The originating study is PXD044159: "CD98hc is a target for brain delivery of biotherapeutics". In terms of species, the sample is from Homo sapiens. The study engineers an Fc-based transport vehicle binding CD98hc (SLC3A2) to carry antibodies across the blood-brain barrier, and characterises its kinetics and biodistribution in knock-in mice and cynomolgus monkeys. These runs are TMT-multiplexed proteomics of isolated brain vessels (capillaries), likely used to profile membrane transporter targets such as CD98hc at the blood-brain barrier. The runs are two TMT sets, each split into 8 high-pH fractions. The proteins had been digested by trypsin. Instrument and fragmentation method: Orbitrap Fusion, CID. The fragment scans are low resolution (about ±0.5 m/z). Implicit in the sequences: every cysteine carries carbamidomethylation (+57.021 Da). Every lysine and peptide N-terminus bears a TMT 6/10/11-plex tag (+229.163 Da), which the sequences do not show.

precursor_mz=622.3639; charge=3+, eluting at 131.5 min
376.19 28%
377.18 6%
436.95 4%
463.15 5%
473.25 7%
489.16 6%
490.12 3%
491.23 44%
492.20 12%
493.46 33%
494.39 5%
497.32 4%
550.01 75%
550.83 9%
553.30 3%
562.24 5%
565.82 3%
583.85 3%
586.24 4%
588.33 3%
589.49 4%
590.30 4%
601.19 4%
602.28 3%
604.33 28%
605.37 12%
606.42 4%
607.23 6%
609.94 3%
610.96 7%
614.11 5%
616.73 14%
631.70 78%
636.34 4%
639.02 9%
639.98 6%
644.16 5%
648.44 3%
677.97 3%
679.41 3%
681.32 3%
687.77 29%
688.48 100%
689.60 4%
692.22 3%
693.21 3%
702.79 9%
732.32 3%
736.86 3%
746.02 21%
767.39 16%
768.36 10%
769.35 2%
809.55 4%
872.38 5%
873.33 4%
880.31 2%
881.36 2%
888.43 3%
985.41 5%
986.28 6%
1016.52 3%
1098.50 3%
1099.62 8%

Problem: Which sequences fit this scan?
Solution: EAATNGVLLYLDK (0.99)

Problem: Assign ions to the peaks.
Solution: 376.19 y1; 377.18 y1+i; 491.23 y2; 492.20 y2+i; 493.46 b8(2+); 497.32 y6(2+); 550.01 b9(2+); 604.33 y3; 605.37 y3+i; 616.73 p-H2O(3+); 631.70 b10(2+); 687.77 b11(2+); 767.39 y4; 768.36 y4+i; 872.38 b7; 873.33 b7+i; 985.41 b8; 1098.50 b9

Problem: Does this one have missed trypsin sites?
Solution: Zero missed sites.

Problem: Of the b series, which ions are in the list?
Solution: b7, b8, b9, b10 and b11.

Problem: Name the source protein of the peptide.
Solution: Cerebellin-4 (CBLN4, Q9NTU7), residues 159 to 171.

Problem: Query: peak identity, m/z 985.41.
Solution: That's b8 at m/z 985.41, in other words the first 8 residues (EAATNGVL), charge 1+.